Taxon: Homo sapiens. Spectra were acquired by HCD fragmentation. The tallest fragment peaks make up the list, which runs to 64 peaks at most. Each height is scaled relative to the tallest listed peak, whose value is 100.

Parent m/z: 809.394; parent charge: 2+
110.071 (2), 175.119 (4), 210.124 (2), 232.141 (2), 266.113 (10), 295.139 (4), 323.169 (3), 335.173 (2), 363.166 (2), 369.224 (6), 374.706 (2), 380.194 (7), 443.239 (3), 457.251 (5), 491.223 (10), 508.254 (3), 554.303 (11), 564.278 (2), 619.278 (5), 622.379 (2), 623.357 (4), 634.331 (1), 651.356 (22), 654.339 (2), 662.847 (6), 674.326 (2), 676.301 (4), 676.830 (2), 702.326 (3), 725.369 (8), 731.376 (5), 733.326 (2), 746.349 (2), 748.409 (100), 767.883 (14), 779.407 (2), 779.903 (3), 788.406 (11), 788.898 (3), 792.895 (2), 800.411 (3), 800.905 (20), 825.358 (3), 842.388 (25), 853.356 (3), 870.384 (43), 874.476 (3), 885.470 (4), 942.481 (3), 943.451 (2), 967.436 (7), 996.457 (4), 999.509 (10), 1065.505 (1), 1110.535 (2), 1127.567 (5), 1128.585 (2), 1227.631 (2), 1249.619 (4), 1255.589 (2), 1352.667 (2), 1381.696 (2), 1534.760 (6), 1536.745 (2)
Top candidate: [-17.0265]-QGPPQQGGHPPPPQGR 0.99
Protein match: Salivary acidic proline-rich phosphoprotein 1/2 (PRH1, P02810); Species: Homo sapiens; Measured neutral mass: 1616.773 Da; Order taken from the database: Q1-G2, P13-Q14
Identified fragments: 110.071 [immonium H] | 175.119 [y(1)] | 232.141 [y(2)] | 266.113 [b(3)] | 323.169 [internal-PPQ] | 335.173 [a(4)] | 363.166 [b(4)] | 380.194 [internal-GPPQ] | 443.239 [y(8)++] | 457.251 [y(4)] | 491.223 [b(5)] | 508.254 [internal-PPQQG] | 554.303 [y(5)] | 619.278 [b(6)] | 634.331 [y(6)-NH3] | 651.356 [y(6)] | 676.301 [b(7)] | 725.369 [y(14)++] | 731.376 [y(7)-NH3] | 733.326 [b(8)] | 748.409 [y(7)] | 842.388 [a(9)] | 853.356 [b(9)-NH3] | 870.384 [b(9)] | 885.470 [y(8)] | 942.481 [y(9)] | 967.436 [b(10)] | 999.509 [y(10)] | 1110.535 [y(11)-NH3] | 1127.567 [y(11)] | 1352.667 [y(13)]